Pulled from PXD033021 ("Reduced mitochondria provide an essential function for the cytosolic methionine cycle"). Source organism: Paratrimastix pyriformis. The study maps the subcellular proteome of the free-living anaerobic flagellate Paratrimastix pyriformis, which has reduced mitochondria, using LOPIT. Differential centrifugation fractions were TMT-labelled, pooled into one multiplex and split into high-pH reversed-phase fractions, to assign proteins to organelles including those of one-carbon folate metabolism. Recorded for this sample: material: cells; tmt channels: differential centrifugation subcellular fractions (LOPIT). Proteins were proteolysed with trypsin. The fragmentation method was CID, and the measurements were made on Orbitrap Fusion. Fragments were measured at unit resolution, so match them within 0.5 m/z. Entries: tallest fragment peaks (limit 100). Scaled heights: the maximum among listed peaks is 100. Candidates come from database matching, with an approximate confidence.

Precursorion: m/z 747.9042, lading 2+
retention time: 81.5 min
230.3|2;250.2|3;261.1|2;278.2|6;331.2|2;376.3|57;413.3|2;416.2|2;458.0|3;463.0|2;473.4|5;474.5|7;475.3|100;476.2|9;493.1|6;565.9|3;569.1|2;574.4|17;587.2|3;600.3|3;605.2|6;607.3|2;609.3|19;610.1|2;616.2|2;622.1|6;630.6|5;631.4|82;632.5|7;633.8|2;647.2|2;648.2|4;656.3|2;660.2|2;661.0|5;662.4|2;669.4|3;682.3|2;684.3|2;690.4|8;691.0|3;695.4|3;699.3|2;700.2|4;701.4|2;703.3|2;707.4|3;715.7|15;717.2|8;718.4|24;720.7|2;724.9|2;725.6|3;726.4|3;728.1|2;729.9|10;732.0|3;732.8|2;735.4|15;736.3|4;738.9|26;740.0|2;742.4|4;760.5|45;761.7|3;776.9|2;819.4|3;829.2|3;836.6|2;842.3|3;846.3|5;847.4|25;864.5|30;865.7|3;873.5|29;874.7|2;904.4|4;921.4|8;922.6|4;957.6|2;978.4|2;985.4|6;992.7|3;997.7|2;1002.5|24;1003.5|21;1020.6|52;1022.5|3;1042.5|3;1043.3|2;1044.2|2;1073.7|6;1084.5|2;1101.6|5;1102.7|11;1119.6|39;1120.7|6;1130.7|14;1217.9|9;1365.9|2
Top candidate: NYSGAELEGVVK[TMT6plex], 0.95
Elemental formula: C63[13C]4H108N15[15N]O22
Theoretical neutral mass: 1493.7929 Da
Error: +0.7 ppm
Explained intensity: 73%
Bonds covered: 11 of 11
Measured neutral mass: 1493.794 Da
What each peak is: 250.2 a(2), 261.1 b(2)-NH3, 278.2 b(2), 376.3 y(1), 475.3 y(2), 565.9 y(9)^2+, 574.4 y(3), 605.2 b(6)-NH3, 609.3 y(10)^2+, 631.4 y(4), 632.5 y(4) M+1, 691.0 y(11)^2+, 718.4 b(7)-NH3, 735.4 b(7), 736.3 b(7) M+1, 738.9 parent-H2O^2+, 742.4 y(5)-H2O, 760.5 y(5), 761.7 y(5) M+1, 847.4 b(8)-NH3, 864.5 b(8), 873.5 y(6), 904.4 b(9)-NH3, 921.4 b(9), 922.6 b(9) M+1, 1002.5 y(7), 1020.6 b(10), 1073.7 y(8), 1101.6 b(11)-H2O, 1119.6 b(11), 1120.7 b(11) M+1, 1130.7 y(9), 1217.9 y(10)